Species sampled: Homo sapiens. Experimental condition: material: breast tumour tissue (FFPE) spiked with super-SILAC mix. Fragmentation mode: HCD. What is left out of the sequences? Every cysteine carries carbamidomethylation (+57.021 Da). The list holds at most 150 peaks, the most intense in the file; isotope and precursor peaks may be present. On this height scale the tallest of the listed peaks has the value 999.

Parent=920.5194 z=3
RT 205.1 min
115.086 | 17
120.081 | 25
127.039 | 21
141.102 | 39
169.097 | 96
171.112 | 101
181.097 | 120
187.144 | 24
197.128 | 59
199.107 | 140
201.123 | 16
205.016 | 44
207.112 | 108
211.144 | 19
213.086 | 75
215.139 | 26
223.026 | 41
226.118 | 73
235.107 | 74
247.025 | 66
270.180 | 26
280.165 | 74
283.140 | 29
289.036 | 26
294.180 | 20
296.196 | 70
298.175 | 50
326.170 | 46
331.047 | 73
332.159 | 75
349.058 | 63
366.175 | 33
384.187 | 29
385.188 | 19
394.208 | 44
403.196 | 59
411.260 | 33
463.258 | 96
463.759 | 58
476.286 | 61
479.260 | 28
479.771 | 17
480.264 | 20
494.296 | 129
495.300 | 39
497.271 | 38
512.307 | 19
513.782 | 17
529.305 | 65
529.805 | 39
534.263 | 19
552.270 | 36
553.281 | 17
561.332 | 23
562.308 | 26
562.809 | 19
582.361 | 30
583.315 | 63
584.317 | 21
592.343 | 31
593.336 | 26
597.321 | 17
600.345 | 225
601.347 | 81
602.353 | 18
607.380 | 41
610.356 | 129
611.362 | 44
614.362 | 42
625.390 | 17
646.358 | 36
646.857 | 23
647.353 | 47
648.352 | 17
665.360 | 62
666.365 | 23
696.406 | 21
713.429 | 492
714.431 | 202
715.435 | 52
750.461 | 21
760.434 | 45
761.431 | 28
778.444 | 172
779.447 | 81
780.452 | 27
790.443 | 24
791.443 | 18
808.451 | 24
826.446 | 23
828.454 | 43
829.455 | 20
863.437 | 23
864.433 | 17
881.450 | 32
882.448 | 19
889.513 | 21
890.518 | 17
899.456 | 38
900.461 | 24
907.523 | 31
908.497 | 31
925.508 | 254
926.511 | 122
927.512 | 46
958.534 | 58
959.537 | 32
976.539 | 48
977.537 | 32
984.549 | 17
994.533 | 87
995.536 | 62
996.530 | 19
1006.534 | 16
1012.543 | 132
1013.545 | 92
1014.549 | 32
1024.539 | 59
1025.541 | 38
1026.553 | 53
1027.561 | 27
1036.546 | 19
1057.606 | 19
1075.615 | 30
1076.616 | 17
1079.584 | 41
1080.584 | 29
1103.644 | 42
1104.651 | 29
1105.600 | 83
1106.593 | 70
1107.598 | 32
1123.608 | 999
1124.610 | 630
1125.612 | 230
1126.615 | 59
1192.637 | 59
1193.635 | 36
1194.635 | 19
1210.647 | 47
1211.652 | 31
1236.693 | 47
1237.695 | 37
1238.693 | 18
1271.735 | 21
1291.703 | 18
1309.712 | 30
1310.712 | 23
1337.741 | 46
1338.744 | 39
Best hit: SFPAPQGTLLPTVLTLPTPDLPQTRV
Conf.: 99%
Modified residues: none; Molecular formula: C127H207N31O37; Monoisotopic mass: 2758.5269 Da; Mass error: +3.4 ppm; Matched intensity: 72%; From protein: Kelch domain-containing protein 7A (KLHDC7A, Q5VTJ3); Residues: 752-777; Precursor neutral mass: 2758.536 Da; Residues the ladder does not order: S1-F2, P5-L9, P11-T12, P22-V26
Explained peaks:
- 120.08: imm F
- 141.10: int PA-CO
- 169.10: int PA
- 171.11: int PT-CO
- 181.10: int PT-H2O
- 187.14: int TL-CO
- 197.13: int TL-H2O
- 199.11: int PT
- 201.12: int TV
- 207.11: a2+
- 211.14: int LP
- 213.09: int PD
- 215.14: int TL
- 226.12: int PQ
- 235.11: b2+
- 280.17: int PTV-H2O
- 283.14: int PQG
- 298.18: int PTV
- 326.17: int PDL
- 332.16: b3+
- 384.19: int PQGT
- 394.21: int PAPQ
- 403.20: b4+
- 411.26: int LPTV
- 463.26: y8++
- 463.76: y8++ 13C
- 497.27: int PQGTL
- 512.31: int PTVLT
- 513.78: y9++
- 562.31: y10++
- 562.81: y10++ 13C
- 583.32: y5-NH3+
- 584.32: y5-NH3+ 13C
- 600.35: y5+
- 601.35: y5+ 13C
- 602.35: y5+ 13C2
- 610.36: int PQGTLL
- 611.36: int PQGTLL 13C
- 625.39: int PTVLTL
- 696.41: y6-NH3+
- 713.43: y6+
- 714.43: y6+ 13C
- 715.44: y6+ 13C2
- 828.45: y7+
- 829.46: y7+ 13C
- 881.45: b9-H2O+
- 882.45: b9-H2O+ 13C
- 899.46: b9+
- 900.46: b9+ 13C
- 925.51: y8+
- 926.51: y8+ 13C
- 927.51: y8+ 13C2
- 984.55: a10+
- 994.53: b10-H2O+
- 995.54: b10-H2O+ 13C
- 996.53: b10-H2O+ 13C2
- 1012.54: b10+
- 1013.55: b10+ 13C
- 1014.55: b10+ 13C2
- 1026.55: y9+
- 1027.56: y9+ 13C
- 1057.61: y20-H2O++
- 1105.60: y10-H2O+
- 1123.61: y10+
- 1124.61: y10+ 13C
- 1125.61: y10+ 13C2
- 1126.62: y10+ 13C3
- 1192.64: b12-H2O+
- 1193.64: b12-H2O+ 13C
- 1194.64: b12-H2O+ 13C2
- 1210.65: b12+
- 1211.65: b12+ 13C
- 1236.69: y11+
- 1237.70: y11+ 13C
- 1238.69: y11+ 13C2
- 1291.70: b13-H2O+
- 1309.71: b13+
- 1310.71: b13+ 13C
- 1337.74: y12+
- 1338.74: y12+ 13C